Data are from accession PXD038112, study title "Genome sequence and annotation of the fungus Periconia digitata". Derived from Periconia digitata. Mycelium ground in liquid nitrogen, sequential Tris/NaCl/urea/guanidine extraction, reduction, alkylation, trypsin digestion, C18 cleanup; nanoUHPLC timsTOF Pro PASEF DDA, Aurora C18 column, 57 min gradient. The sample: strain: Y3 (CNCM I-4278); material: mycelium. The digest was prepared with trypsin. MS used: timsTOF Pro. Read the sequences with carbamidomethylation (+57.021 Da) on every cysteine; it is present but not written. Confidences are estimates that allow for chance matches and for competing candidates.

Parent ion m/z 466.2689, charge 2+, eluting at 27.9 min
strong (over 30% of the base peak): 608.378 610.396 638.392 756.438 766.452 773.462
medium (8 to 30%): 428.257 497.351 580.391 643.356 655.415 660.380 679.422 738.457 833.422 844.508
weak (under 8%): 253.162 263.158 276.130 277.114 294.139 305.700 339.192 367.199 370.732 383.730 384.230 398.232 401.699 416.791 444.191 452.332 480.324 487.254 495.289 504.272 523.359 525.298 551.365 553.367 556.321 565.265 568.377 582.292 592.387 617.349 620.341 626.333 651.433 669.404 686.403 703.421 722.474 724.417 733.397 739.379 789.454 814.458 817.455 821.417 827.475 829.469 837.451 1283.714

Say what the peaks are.
y2 +QF 294.14, y4 +PL 504.27, y5 +R 660.38, y6 +L 773.46, y7 +A 844.51, b4 428.26, b5^2 +P 263.16, b6 +L 638.39, b7 +Q 766.45, b7^2 383.73, y2-H2O 276.13, y2-NH3 277.11, y4-NH3 487.25, y5-NH3 643.36, y6-NH3 756.44, y7-NH3 827.48, a6 610.40, a7 738.46, internal LRPL 480.32

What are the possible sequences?
SALRPLQF, probability 0.99